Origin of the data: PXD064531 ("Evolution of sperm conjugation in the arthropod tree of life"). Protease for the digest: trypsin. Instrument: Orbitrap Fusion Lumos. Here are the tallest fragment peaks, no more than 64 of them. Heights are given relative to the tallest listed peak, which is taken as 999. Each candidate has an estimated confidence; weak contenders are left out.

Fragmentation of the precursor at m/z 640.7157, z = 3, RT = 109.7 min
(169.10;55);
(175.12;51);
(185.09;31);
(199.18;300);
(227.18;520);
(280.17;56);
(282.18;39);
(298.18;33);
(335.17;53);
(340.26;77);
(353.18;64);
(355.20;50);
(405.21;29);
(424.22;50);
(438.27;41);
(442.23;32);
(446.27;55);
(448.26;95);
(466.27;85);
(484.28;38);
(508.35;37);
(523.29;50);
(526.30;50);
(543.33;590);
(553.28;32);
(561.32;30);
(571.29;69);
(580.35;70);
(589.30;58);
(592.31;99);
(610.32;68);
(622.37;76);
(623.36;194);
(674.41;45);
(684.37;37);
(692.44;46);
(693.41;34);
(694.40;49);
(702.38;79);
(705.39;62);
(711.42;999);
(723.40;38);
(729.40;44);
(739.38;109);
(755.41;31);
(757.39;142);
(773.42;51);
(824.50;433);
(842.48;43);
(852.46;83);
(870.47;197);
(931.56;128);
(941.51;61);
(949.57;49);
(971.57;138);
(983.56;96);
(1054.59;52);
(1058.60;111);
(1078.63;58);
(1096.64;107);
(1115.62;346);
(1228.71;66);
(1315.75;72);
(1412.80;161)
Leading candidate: LLLPAPSIGSFIAPPGTIR - high
Molecular formula: C91H150N22O23 | Precursor error: +0.4 ppm | Bond coverage: 13 of 18 | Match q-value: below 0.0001 | Source protein: Uncharacterized protein (g.43784, A0A1B6EJY3) | Location: 342-360 | Precursor neutral mass: 1919.125 Da | Stretches of unproven order: P4-A5, A13-P14, G16-I18
Peak identities:
169.10	int(PA)
175.12	y1
185.09	int(PS)
199.18	a2
227.18	b2
280.17	int(PSI-18)
282.18	int(LPA)
298.18	int(PSI)
340.26	b3
353.18	int(PAPS)
355.20	int(PSIG)
405.21	int(IGSF)
442.23	int(PSIGS)
446.27	y4
466.27	int(PAPSI)
508.35	b5
523.29	int(PAPSIG)
526.30	y5-17
543.33	y5
622.37	y6-18
623.36	y6-17
692.44	b7
693.41	y7-18
711.42	y7
824.50	y8
931.56	b10-18
949.57	b10
971.57	y9
1058.60	y10
1078.63	b11-18
1096.64	b11
1115.62	y11
1228.71	y12
1315.75	y13
1412.80	y14